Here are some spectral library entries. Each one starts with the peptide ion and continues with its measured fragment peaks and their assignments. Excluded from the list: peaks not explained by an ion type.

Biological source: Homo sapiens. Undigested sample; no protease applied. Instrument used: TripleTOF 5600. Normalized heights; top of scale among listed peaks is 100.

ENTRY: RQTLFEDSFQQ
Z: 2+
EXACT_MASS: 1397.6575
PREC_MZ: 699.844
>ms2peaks
101.072 , 6 <imm Q>
112.085 , 4 <imm R-NH3>
120.081 , 55 <imm F>
130.050 , 19 <y1-NH3>
147.075 , 39 <y1>
207.112 , 9 <internal SF-CO>
227.064 , 5 <internal ED-H2O>
235.105 , 3 <internal SF>
245.081 , 3 <internal ED>
257.123 , 44 <y2-H2O>
268.139 , 11 <b2-NH3>
276.134 , 21 <internal FQ>
358.223 , 5 <a3>
369.185 , 5 <b3-NH3>
386.215 , 11 <b3>
392.145 , 4 <internal FED>
405.177 , 12 <y3-NH3>
422.204 , 3 <y3>
471.300 , 15 <a4>
480.233 , 5 <b8-H2O²⁺>
481.289 , 4 <b4-H2O>
489.233 , 8 <b8²⁺>
499.300 , 36 <b4>
607.243 , 4 <y5-NH3>
626.795 , 3 <b10²⁺>
646.372 , 47 <b5>
747.418 , 11 <a6>
753.310 , 5 <y6>
775.413 , 44 <b6>
872.429 , 5 <b7-H2O>
873.414 , 11 <b7-NH3>
890.442 , 100 <b7>
900.372 , 7 <y7>
949.475 , 10 <a8>
959.462 , 53 <b8-H2O>
977.468 , 75 <b8>
1096.545 , 58 <a9>
1106.541 , 5 <b9-H2O>
1124.546 , 81 <b9>
1224.607 , 29 <a10>
1234.578 , 10 <b10-H2O>
1252.605 , 84 <b10>
Probability: 0.99

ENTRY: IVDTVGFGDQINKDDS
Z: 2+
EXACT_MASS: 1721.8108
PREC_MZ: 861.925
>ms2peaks
185.164 , 67 <a2>
213.159 , 57 <b2>
328.189 , 80 <b3>
411.222 , 50 <b4-H2O>
429.231 , 34 <b4>
464.199 , 73 <y4>
510.293 , 36 <b5-H2O>
528.297 , 28 <b5>
578.242 , 94 <y5>
691.324 , 31 <y6>
819.397 , 47 <y7>
991.430 , 70 <y9>
1145.585 , 74 <b11>
1195.523 , 76 <y11>
1377.632 , 39 <y13-H2O>
1722.816 , 100 <prec>
Probability: 0.99

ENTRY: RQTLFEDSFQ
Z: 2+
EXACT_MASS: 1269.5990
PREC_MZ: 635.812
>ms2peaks
120.081 , 73 <imm F>
130.049 , 67 <y1-NH3>
147.075 , 72 <y1>
203.066 , 14 <internal DS>
215.136 , 9 <internal TL>
245.080 , 9 <internal ED>
268.144 , 10 <b2-NH3>
277.116 , 11 <y2-NH3>
285.161 , 7 <b2>
294.145 , 40 <y2>
386.224 , 11 <b3>
471.308 , 16 <a4>
482.276 , 6 <b4-NH3>
499.302 , 42 <b4>
618.371 , 15 <a5>
625.260 , 7 <y5>
646.364 , 17 <b5>
747.419 , 11 <a6>
758.390 , 7 <b6-NH3>
772.315 , 5 <y6>
775.410 , 25 <b6>
872.444 , 9 <b7-H2O>
873.407 , 13 <b7-NH3>
890.442 , 98 <b7>
949.475 , 18 <a8>
959.462 , 88 <b8-H2O>
977.476 , 85 <b8>
1096.499 , 12 <y9-H2O>
1096.551 , 60 <a9>
1106.539 , 36 <b9-H2O>
1124.539 , 100 <b9>
Probability: 0.99